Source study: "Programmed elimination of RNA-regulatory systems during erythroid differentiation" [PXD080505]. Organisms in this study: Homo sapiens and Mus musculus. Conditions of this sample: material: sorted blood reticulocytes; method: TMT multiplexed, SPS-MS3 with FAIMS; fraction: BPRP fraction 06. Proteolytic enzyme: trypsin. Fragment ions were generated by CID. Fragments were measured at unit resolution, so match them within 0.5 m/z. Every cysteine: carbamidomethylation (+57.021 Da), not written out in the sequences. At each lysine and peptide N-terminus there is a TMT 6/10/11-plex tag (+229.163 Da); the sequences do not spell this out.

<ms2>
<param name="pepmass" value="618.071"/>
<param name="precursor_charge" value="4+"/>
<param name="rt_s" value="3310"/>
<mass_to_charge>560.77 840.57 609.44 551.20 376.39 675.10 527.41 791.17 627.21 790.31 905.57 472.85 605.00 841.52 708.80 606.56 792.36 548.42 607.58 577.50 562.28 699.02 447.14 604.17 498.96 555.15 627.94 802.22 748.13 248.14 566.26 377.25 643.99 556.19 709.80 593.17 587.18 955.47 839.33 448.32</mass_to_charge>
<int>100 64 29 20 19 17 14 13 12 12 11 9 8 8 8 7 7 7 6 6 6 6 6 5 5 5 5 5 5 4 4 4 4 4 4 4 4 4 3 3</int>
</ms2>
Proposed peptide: DPNAYPQEHLYVMVNAK with a sodium ion in place of a proton (+21.982 Da); the site is not settled (confidence 0.90)
Interpreted peaks: 376.39: y1, 377.25: y1 iso1, 447.14: y2, 527.41: y7^2, 560.77: y12^3, 627.21: b4, 708.80: b10^2, 790.31: b5 or b11^2, 791.17: y5, 792.36: y5 iso1, 840.57: y12^2, 905.57: b13^2